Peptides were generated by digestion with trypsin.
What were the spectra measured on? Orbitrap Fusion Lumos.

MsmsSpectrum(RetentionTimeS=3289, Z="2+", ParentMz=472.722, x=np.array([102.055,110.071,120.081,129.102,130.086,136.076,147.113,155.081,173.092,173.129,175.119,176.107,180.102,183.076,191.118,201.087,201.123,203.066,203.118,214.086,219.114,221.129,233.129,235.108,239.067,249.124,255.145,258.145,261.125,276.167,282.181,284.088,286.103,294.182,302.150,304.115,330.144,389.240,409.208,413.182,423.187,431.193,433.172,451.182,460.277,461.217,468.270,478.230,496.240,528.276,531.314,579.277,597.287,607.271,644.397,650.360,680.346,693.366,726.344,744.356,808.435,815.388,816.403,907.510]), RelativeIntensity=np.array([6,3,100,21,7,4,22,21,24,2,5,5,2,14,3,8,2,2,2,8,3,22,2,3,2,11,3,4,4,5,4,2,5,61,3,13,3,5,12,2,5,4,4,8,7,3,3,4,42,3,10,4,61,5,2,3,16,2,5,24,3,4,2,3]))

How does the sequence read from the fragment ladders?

The precursor's neutral mass is 943.429 Da, given m/z 472.722 and charge 2+.

Reading from the C-terminal end, the y series starts at water plus a proton (19.018):
y1 147.113: +128.095 = K
y2 294.182: +147.069 = F
y3 409.208: +115.026 = D
y4 496.240: +87.032 = S
y5 597.287: +101.047 = T
y6 744.356: +147.069 = F
y7 815.388: +71.032 = A
From: last y ion; to: whole peptide (MH+); difference: 129.05 = E

Peptide match EAFTSDFK; calc. mass 943.429 Da.

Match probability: 0.99
Peaks accounted for:
  102.055 a1
  120.081 imm F
  129.102 y1-H2O
  130.086 y1-NH3
  147.113 y1
  173.092 a2
  183.076 b2-H2O
  191.118 internal AF-CO
  201.087 b2
  203.066 internal SD
  219.114 internal AF
  221.129 internal FT-CO
  249.124 internal FT
  286.103 internal TSD-H2O
  294.182 y2
  304.115 internal TSD
  330.144 b3-H2O
  409.208 y3
  431.193 b4-H2O
  451.182 internal FTSD
  478.230 y4-H2O
  496.240 y4
  579.277 y5-H2O
  597.287 y5
  726.344 y6-H2O
  744.356 y6
  815.388 y7